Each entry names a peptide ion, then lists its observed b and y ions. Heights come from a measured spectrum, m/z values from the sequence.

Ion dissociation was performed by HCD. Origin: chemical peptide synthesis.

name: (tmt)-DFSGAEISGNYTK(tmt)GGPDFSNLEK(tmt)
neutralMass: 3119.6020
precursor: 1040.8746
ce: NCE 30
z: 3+
moz: [345.20,376.28,492.27,505.32,836.40,875.99,914.98,949.48,966.55,972.00,1078.04,1086.57,1292.67]
RelativeIntensity: [0.400,0.800,0.200,0.200,0.400,0.200,0.400,0.200,0.800,0.200,1.000,0.200,0.400]
label: ["b1","y1","b2","y2","b6","y12^2","b13^2","b7","y6","b15^2","b17^2","y16^2","y10"]

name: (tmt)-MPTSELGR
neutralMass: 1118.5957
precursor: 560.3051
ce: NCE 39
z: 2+
moz: [175.12,232.14,345.22,361.21,380.20,458.26,474.27,559.31,561.30,646.34,662.35,759.40,775.39,888.47,945.49]
RelativeIntensity: [0.550,0.090,0.550,1.000,0.040,0.020,0.040,0.090,0.070,0.110,0.050,0.690,0.340,0.060,0.070]
label: ["y1","y2","y3","b1","y7^2","b2","y4","b3","y5","b4","y6","y7","b5","b6","b7"]

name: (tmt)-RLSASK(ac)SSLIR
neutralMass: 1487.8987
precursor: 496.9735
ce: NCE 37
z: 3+
moz: [175.12,193.64,250.18,288.20,293.70,329.22,373.23,401.29,457.78,488.32,501.30,544.82,575.35,601.36,657.90,744.46,745.46,832.49,903.53,990.56,1088.63,1201.71]
RelativeIntensity: [0.960,0.090,0.040,0.070,0.060,0.030,0.050,0.110,0.290,0.340,0.270,0.780,1.000,0.520,0.180,0.310,0.280,0.220,0.090,0.040,0.090,0.050]
label: ["y1","b1^2","b2^2","y2","b3^2","b4^2","y6^2","y3","b6^2","y4","b7^2","b8^2","y5","b9^2","b10^2","b5","y6","y7","y8","y9","b8","b9"]

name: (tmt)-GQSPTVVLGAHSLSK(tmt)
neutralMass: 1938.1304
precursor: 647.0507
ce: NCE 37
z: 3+
moz: [287.19,376.28,400.75,415.25,436.26,463.31,502.28,521.32,570.85,576.39,638.86,663.42,682.38,700.38,719.43,782.44,799.45,800.48,871.52,898.52,928.54,1011.60,1041.63,1068.63,1139.66]
RelativeIntensity: [0.030,0.410,0.300,0.060,0.030,0.430,0.210,0.080,0.050,0.430,0.110,1.000,0.330,0.370,0.030,0.100,0.650,0.410,0.110,0.510,0.300,0.220,0.140,0.190,0.340]
label: ["b1","y1","y5^2","b2","y6^2","y2","b3","y8^2","y9^2","y3","b11^2","y4","b12^2","b5","y12^2","b14^2","b6","y5","y6","b7","y7","b8","y8","b9","b10"]

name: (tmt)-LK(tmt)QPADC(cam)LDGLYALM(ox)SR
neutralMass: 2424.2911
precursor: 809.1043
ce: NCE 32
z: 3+
moz: [175.12,262.15,343.25,350.76,414.79,463.32,498.83,522.27,556.35,593.31,636.36,692.90,700.51,750.42,756.37,778.93,828.57,835.47,917.00,926.48,952.52,1009.06,1041.50,1042.03,1111.69,1126.10,1154.59,1314.62,1429.65,1597.73]
RelativeIntensity: [0.095,0.048,0.071,0.095,0.357,0.048,0.238,0.048,1.000,0.071,0.310,0.167,0.048,0.690,0.119,0.333,0.095,0.310,0.143,0.190,0.190,0.048,0.119,0.024,0.048,0.024,0.024,0.095,0.024,0.048]
label: ["y1","y2","b1","b2^2","b3^2","b4^2","b5^2","y4","b6^2","y5","b7^2","b8^2","b2","b9^2","y6","b10^2","b3","b11^2","b12^2","y8","b13^2","b14^2","y9","y16^2","b6","b16^2","y10","y11","y12","y14"]

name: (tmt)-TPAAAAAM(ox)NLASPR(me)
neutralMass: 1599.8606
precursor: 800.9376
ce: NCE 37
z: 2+
moz: [189.13,286.19,331.22,373.22,444.26,499.31,557.34,570.34,635.83,641.38,671.38,712.42,783.46,889.46,960.49,1044.53,1173.60,1270.66]
RelativeIntensity: [0.130,0.140,1.000,0.040,0.060,0.120,0.030,0.130,0.030,0.130,0.080,0.120,0.130,0.030,0.030,0.030,0.040,0.100]
label: ["y1","y2","b1","y3","y4","b3","y5","b4","y13^2","b5","y6","b6","b7","y8","y9","b9","y12","y13"]

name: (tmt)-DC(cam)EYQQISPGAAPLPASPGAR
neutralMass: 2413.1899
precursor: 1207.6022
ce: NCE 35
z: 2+
moz: [175.12,246.16,303.18,345.20,400.23,487.26,505.23,558.30,634.27,655.35,768.44,797.33,865.49,925.39,936.53,1007.56,1053.45,1064.58,1161.64,1166.53,1248.67,1253.57,1350.62,1361.75,1407.64,1478.68,1489.81,1549.72,1617.87,1759.85,1780.93,1909.98]
RelativeIntensity: [0.160,0.020,0.010,0.290,0.310,0.150,0.170,0.040,0.550,0.560,0.030,0.430,0.530,0.650,0.240,0.080,1.000,0.130,0.950,0.590,0.890,0.480,0.010,0.350,0.070,0.140,0.230,0.140,0.140,0.050,0.140,0.030]
label: ["y1","y2","y3","b1","y4","y5","b2","y6","b3","y7","y8","b4","y9","b5","y10","y11","b6","y12","y13","b7","y14","b8","b9","y15","b10","b11","y16","b12","y17","b14","y18","y19"]

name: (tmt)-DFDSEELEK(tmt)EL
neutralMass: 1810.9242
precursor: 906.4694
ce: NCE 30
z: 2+
moz: [345.20,492.27,607.29,618.40,694.32,747.45,776.40,823.37,840.92,860.53,952.41,989.57,1065.49,1118.61,1194.54,1205.65,1320.67,1467.74]
RelativeIntensity: [0.620,0.140,1.000,0.350,0.090,0.200,0.520,0.200,0.830,0.220,0.290,0.140,0.170,0.070,0.220,0.510,0.100,0.150]
label: ["b1","b2","b3","y3","b4","y4","b9^2","b5","b10^2","y5","b6","y6","b7","y7","b8","y8","y9","y10"]

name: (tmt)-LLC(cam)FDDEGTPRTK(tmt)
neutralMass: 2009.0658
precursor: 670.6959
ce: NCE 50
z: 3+
moz: [343.25,365.74,376.28,444.78,456.34,477.32,509.30,566.81,730.48,763.44,878.46,888.55,993.49,1017.59,1122.53,1132.62,1179.56,1247.64,1394.71]
RelativeIntensity: [1.000,0.050,0.340,0.040,0.550,0.500,0.050,0.010,0.060,0.040,0.110,0.050,0.170,0.050,0.020,0.030,0.010,0.010,0.010]
label: ["b1","y4^2","y1","y6^2","b2","y2","y7^2","y8^2","y4","b4","b5","y6","b6","y7","b7","y8","b8","y9","y10"]